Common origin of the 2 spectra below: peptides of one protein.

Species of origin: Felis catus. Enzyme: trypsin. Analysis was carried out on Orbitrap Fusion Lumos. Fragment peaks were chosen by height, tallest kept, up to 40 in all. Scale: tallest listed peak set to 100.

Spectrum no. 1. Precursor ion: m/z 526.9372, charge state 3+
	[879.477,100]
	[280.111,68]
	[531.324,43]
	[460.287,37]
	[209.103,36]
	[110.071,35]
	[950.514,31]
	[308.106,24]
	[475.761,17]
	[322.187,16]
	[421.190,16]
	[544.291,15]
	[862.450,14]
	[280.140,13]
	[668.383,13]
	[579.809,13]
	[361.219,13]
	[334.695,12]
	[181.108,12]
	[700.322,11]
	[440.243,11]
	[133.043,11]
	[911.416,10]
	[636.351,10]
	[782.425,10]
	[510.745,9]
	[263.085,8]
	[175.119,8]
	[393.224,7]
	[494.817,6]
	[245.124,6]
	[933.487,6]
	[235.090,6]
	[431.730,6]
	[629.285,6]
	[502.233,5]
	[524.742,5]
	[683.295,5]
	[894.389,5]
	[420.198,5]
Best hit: C(+57.02)FLAHAPNHAVVSR, probability 0.99
Labelled peaks:
* 110.071 = imm H
* 133.043 = a1
* 175.119 = y1
* 181.108 = AH-CO internal
* 209.103 = AH internal
* 245.124 = y2-NH3
* 280.111 = a2
* 280.140 = AHA internal
* 308.106 = b2
* 322.187 = LAH internal
* 334.695 = y6++
* 361.219 = y3
* 393.224 = LAHA internal
* 420.198 = HAPN internal
* 421.190 = b3
* 431.730 = y8-NH3++
* 440.243 = y8++
* 460.287 = y4
* 475.761 = y9++
* 524.742 = b9++
* 531.324 = y5
* 544.291 = y10++
* 579.809 = y11++
* 629.285 = b5
* 636.351 = y12++
* 668.383 = y6
* 700.322 = b6
* 782.425 = y7
* 862.450 = y8-NH3
* 879.477 = y8
* 894.389 = b8-NH3
* 911.416 = b8
* 933.487 = y9-NH3
* 950.514 = y9

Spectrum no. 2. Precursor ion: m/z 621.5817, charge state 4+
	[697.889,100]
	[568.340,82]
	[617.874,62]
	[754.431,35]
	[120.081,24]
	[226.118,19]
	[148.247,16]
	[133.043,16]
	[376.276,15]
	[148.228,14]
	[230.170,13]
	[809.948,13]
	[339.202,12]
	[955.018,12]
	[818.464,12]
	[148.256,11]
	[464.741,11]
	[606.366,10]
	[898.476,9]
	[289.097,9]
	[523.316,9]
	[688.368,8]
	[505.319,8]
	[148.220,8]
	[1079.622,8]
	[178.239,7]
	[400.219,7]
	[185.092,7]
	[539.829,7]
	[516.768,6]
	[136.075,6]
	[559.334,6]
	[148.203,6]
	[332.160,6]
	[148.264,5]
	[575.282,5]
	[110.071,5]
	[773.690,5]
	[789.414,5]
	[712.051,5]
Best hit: TTFPQLC(+57.02)QLC(+57.02)VGK(+229.16)DTEK(+229.16), probability 0.99
Labelled peaks:
* 120.081 = imm F
* 133.043 = imm C(cam)
* 185.092 = b2-H2O
* 226.118 = PQ internal
* 230.170 = cleaved tag
* 289.097 = C(+57.02)Q internal
* 332.160 = b3-H2O
* 339.202 = PQL internal
* 376.276 = y1
* 505.319 = y2
* 539.829 = y5++
* 559.334 = y6-H2O++
* 568.340 = y6++
* 575.282 = b5
* 606.366 = y3
* 617.874 = y7++
* 688.368 = b6
* 697.889 = y8++
* 712.051 = y14+++
* 754.431 = y9++
* 809.948 = y10-NH3++
* 818.464 = y10++
* 898.476 = y11++
* 955.018 = y12++

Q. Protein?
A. Serotransferrin (TF, A0ABI7XZV6).

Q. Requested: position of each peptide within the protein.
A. TTFPQLCQLCVGKDTEK (184-200), CFLAHAPNHAVVSR (606-619).

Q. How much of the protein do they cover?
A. Covered: 31 of 708 residues = 4%.